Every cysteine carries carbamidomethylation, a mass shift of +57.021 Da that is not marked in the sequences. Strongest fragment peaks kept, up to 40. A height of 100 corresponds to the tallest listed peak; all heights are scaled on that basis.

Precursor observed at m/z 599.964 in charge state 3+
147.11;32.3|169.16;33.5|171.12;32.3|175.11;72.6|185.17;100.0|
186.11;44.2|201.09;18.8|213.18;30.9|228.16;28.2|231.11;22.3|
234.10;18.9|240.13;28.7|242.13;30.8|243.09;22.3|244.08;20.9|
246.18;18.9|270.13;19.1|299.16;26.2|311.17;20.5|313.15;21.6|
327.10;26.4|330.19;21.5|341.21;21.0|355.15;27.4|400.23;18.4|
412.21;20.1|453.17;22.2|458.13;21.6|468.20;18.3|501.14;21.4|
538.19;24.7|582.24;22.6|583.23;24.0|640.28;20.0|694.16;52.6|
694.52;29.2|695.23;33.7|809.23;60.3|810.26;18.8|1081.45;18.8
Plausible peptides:
* VLGANFDGSKN[+0.9840]GVFTDR	0.95
Modified residues: deamidation on N11; Theoretical neutral mass: 1796.8693 Da; Cleavages seen: 9 of 16; Protein: Catalase-peroxidase 1 (katG1, Q7A978); Measured neutral mass: 1796.870 Da; Residues the ladder does not order: V1-L2, F6-D7, G8-K10, G12-V13, F14-D16
Ions assigned: 171.12 is b4 2+, 175.11 is y1, 185.17 is a2, 213.18 is b2, 228.16 is b5 2+, 242.13 is a3, 270.13 is b3, 313.15 is a4 or y8 3+, 341.21 is b4, 538.19 is y4, 694.16 is y6, 809.23 is y7, 810.26 is y7 13C, 1081.45 is y10

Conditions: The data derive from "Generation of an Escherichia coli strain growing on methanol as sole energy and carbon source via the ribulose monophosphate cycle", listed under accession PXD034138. The specimen is from Escherichia coli. Sample details: material: cells. The proteins underwent trypsin digestion. Instrument = Orbitrap Fusion Lumos. Low-resolution MS/MS; allow 0.5 m/z on fragment masses.